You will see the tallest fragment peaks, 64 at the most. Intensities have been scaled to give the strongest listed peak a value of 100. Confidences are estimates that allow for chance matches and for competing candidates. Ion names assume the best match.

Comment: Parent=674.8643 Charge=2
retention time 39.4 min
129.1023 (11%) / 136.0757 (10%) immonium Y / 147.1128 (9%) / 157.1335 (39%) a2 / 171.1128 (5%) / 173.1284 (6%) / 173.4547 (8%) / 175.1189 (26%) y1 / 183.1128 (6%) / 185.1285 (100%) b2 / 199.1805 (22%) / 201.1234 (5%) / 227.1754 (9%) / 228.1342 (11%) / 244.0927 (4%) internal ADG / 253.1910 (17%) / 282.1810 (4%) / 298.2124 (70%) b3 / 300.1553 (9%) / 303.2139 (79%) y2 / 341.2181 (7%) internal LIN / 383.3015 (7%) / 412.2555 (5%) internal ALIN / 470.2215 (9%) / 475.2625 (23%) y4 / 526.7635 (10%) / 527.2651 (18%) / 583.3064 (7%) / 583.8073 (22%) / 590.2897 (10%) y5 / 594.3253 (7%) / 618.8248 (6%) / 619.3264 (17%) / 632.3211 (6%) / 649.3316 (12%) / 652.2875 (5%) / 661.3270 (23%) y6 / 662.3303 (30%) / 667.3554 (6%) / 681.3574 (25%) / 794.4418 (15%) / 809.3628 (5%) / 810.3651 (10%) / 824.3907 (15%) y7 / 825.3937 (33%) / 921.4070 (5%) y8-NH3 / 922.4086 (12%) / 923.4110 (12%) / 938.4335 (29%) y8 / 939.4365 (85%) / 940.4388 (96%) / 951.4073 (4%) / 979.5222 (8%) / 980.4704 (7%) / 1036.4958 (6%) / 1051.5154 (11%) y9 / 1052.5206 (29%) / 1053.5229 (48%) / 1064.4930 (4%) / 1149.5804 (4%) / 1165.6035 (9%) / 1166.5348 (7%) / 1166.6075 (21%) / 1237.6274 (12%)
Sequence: IALINYADGDKR (confident)
Mods: none
Calculated monoisotopic mass: 1347.7147 Da
Bond coverage: 9 of 11
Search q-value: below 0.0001
Taxon: Sulfurospirillum multivorans
Order not shown by the fragments: I1-A2, G9-D10
Probably mixed in: IGGGSGQISGGFSVK (2+), giving 147.11 is y1; 171.11 is b2; 228.13 is b3; 594.33 is y6; 681.36 is y7; 794.44 is y8; 979.52 is y10

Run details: The study's record names Sulfurospirillum multivorans and Sulfurospirillum cavolei NBRC 109482. Conditions of this sample: material: cells; extract: crude extract, short SDS gel cleanup. The protease used was trypsin. Instrument = Orbitrap Fusion; fragmentation = HCD.